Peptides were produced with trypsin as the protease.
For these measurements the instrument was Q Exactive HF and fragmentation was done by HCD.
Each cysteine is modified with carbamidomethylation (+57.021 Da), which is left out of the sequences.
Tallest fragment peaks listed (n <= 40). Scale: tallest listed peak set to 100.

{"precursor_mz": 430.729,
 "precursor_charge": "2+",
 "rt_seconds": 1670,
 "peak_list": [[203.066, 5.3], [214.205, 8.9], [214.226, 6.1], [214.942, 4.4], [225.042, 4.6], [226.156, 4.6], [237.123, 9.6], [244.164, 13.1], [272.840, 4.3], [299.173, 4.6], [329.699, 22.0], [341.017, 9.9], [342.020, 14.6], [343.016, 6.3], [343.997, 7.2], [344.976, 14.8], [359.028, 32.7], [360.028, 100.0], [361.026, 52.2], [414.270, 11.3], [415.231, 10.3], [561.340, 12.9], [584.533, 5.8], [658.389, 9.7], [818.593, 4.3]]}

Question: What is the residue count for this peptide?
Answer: It has 7 residues.

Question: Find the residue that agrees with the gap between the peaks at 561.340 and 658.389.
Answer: The observed gap, 97.049, agrees with the residue mass of proline (P), 97.053.

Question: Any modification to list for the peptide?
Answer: Yes. To report: acetylation on K5.

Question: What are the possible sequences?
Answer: DSPFK(ac)PK (near certain)

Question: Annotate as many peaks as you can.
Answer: 329.70 -> y5^2, 244.16 -> y2, 561.34 -> y4, 414.27 -> y3, 658.39 -> y5, 203.07 -> b2, 226.16 -> y2-18

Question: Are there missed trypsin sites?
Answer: None present.

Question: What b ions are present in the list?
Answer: b2.